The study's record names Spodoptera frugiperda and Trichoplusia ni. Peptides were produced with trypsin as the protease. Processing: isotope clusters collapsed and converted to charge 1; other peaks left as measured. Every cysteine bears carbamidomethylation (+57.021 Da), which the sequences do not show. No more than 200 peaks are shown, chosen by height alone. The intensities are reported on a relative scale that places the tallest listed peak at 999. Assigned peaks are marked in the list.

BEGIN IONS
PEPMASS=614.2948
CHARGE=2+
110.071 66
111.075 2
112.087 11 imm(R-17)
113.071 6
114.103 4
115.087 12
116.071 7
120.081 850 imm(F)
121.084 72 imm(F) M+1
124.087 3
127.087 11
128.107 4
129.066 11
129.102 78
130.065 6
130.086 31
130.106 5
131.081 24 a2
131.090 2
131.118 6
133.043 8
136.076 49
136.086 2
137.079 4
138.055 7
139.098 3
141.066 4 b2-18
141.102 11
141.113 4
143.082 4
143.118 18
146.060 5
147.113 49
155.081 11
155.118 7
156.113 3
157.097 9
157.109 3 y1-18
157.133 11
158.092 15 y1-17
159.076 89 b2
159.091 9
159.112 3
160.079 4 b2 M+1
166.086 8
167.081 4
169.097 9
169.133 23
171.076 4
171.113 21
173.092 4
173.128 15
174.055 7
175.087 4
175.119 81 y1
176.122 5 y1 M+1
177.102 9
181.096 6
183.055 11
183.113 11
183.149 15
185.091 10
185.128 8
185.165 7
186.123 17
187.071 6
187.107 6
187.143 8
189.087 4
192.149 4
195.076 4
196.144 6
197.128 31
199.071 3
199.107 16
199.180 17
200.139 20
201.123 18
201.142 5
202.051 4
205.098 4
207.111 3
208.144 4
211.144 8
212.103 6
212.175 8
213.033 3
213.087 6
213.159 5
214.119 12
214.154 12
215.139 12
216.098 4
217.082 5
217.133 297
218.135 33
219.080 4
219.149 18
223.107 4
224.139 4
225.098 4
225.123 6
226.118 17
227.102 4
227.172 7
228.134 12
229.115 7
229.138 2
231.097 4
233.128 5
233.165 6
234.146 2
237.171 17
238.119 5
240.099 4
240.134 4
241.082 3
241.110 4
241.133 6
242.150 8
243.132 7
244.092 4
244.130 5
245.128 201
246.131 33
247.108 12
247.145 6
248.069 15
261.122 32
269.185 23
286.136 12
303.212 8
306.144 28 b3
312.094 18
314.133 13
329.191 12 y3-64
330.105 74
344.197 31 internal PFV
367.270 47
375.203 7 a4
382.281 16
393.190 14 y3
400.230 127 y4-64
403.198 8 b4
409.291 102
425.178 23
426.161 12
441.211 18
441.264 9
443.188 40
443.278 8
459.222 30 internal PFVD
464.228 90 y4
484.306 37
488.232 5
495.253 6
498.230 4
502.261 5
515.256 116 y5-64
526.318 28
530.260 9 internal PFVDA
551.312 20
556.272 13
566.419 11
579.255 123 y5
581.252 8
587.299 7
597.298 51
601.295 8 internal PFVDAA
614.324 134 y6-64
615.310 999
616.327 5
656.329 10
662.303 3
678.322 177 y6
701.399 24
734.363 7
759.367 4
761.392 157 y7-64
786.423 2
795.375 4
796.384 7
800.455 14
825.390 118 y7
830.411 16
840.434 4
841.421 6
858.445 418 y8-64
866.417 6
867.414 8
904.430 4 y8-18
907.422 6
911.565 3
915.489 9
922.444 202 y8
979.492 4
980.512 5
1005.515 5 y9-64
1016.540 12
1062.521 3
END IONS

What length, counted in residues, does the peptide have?
Length: 11 residues.

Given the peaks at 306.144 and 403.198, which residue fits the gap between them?
The spacing of 97.054 matches proline (P), whose residue mass is 97.053.

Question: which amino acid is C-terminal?
R (arginine).

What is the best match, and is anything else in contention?
TGFPFVDAAM(+15.99)R (very strong, 99%)

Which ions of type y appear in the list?
y1, y3, y4, y5, y6, y7 and y8.